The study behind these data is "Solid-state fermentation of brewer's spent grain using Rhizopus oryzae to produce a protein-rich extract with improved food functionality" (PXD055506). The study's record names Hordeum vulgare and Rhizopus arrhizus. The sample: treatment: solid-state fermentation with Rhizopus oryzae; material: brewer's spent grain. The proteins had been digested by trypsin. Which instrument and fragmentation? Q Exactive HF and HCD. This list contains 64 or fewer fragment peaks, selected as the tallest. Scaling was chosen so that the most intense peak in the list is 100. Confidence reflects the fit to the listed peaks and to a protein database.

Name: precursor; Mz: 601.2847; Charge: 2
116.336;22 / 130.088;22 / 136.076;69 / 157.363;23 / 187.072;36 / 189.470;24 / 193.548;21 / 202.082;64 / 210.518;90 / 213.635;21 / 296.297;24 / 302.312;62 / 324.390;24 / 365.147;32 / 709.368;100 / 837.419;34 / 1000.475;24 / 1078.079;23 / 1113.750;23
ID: SNYQSNGIYR
Probability correct: 0.90
Mods: none; Monoisotopic mass: 1200.5523 Da; Intensity explained: 44%; Cleavages seen: 3 of 9; Order taken from the database: S1-N2, S5-R10
Identified fragments: y6 709.368, y7 837.419, y8 1000.475, b2 202.082, b3 365.147, Imm-Y 136.076